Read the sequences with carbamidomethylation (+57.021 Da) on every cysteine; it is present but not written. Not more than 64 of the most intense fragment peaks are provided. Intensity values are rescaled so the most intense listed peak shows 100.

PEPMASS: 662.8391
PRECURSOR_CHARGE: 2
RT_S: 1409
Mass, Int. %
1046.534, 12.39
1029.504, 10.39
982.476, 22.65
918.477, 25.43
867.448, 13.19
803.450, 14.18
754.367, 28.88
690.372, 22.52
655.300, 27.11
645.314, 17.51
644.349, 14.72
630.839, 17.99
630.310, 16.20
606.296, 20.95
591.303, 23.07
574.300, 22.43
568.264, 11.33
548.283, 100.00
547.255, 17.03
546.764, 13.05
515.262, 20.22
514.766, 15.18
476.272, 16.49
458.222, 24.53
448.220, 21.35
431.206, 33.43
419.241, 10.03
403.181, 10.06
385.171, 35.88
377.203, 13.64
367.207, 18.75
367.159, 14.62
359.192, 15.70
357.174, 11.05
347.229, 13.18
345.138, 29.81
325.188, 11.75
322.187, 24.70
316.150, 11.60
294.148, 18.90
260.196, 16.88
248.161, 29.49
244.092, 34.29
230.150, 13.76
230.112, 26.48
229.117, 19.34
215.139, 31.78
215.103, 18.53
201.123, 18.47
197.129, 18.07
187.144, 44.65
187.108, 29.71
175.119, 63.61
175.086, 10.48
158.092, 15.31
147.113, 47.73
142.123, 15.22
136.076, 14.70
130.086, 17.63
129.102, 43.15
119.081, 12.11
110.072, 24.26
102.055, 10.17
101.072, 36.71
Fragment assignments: 147.113 (y1) | 294.148 (y2) | 431.206 (y3) | 568.264 (y4) | 655.300 (y5) | 754.367 (y6) | 867.448 (y7) | 982.476 (y8) | 606.296 (y10(2+)) | 215.139 (b2) | 458.222 (b4) | 129.102 (y1-H2O) | 130.086 (y1-NH3) | 230.150 (y2-CH4SO) | 367.207 (y3-CH4SO) | 591.303 (y5-CH4SO) | 690.372 (y6-CH4SO) | 803.450 (y7-CH4SO) | 918.477 (y8-CH4SO) | 1046.534 (y9-CH4SO) | 546.764 (y9-H2O(2+)) | 547.255 (y9-NH3(2+)) | 197.129 (b2-H2O) | 325.188 (b3-H2O) | 187.144 (a2) | 630.839 (p-CH4SO(2+)) | 345.138 (int TQD) | 357.174 (int QDI) | 101.072 (Imm-Q) | 110.072 (Imm-H)
Ranking:
1. LTQDIVSHHM[Oxidation]K, probability 0.99
Formula: C56H93N17O18S
Calculated mass: 1323.6605 Da
Precursor error: +2.4 ppm
Protein match: 26S proteasome non-ATPase regulatory subunit 2 (rpn-1, Q9GZH5)
Position in protein: 174-184
Organism: Caenorhabditis elegans
Precursor neutral mass: 1323.664 Da
Stretches of unproven order: none

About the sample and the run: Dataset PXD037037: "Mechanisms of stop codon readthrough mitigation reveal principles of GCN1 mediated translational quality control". The study's record names Caenorhabditis elegans and Homo sapiens. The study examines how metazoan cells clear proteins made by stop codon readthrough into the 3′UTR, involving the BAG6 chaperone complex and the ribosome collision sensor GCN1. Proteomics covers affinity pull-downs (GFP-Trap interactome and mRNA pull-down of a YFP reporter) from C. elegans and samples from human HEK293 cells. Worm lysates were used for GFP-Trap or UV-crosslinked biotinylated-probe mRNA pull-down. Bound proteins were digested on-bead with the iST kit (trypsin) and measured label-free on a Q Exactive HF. The digest was prepared with trypsin. Spectra from Q Exactive HF, fragmentation method HCD.